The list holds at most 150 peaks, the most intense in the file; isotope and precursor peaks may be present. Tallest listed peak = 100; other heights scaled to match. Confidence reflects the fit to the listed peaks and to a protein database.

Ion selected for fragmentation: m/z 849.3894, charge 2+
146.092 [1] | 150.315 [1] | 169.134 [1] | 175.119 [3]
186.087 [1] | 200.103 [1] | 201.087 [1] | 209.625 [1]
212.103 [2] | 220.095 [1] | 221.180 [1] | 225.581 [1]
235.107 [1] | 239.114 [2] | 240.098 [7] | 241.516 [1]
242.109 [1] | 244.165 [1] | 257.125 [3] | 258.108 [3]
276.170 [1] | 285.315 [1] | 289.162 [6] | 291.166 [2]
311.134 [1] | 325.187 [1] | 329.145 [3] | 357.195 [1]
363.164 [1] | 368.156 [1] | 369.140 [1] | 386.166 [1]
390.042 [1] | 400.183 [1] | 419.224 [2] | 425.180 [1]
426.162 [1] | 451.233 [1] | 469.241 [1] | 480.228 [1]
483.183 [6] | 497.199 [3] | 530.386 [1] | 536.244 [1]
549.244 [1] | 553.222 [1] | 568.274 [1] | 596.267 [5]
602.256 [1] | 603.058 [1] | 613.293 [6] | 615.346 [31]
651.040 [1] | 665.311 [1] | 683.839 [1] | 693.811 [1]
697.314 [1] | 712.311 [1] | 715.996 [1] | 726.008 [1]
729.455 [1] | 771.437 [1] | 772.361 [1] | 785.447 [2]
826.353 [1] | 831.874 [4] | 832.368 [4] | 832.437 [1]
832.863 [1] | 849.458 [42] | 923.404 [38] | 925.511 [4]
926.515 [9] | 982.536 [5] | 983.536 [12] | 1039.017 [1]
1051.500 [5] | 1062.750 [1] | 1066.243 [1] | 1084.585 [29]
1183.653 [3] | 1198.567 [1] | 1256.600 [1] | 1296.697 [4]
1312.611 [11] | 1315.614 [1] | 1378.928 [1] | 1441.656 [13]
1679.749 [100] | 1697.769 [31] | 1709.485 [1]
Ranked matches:
  QQEGGFKPNYMENR (very likely, 90%)
Chemical formula: C72H108N22O24S | Precursor error: +0.9 ppm | Intensity explained: 31% | Bonds covered: 10 of 13 | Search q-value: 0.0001 | Taxon: Mus musculus | Order not fixed by the main ion series: M11-E12
What each peak is: y1 at 175.12, b2-H2O at 239.11, b2-NH3 at 240.10, b2 at 257.13, y2 at 289.16, b3-H2O at 368.16, b3-NH3 at 369.14, b3 at 386.17, b4-H2O at 425.18, b4-NH3 at 426.16, b5-NH3 at 483.18, y4 at 549.24, y5 at 712.31, y6 at 826.35, y7 at 923.40, y8 at 1051.50, y9 at 1198.57, y11 at 1312.61, y12 at 1441.66, precursor at 1697.77

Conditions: Sample organism: Mus musculus. Recorded for this sample: material: RNA pull-down eluate from differentiated neuronal cell lysate; extract: desthiobiotinylated RNA affinity purification. The digest was prepared with trypsin. The instrument was Q Exactive HF. Multiply charged fragments may be listed at their singly charged m/z, since the data were charge-deconvoluted.